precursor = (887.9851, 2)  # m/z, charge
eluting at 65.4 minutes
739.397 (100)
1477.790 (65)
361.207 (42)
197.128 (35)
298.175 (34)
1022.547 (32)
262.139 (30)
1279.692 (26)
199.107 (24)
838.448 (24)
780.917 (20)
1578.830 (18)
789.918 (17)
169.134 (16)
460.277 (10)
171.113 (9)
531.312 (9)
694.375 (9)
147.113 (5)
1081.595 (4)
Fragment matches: y1+ +K 147.113, y2+ +N(+0.98) 262.139, y3+ +V 361.207, y4+ +V 460.277, y5+ +A 531.312, y6+ +Y 694.375, y9+ +TNL 1022.547, y12+ +GSL 1279.692, y14+ +PT 1477.790, y14++ 739.397, y15+ +T 1578.830, y15++ 789.918, y16++ +P 838.448, b2+ +VP 197.128, b3+ +T 298.175, b11+ 1081.595, y15-H2O++ 780.917, a2+ 169.134, int AV 171.113, int PT 199.107
Suggested sequence: VPTPTGSLTNLYAVVN(+0.98)K, very strong
PTMs: deamidation on N16; Chemical formula: C80H131N19O26; Backbone bonds with an ion: 11 of 16; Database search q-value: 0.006; Order not shown by the fragments: P4-T5, G6-L8, T9-L11

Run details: Protein digestion was performed with trypsin. Mass spectrometer used: Q Exactive HF.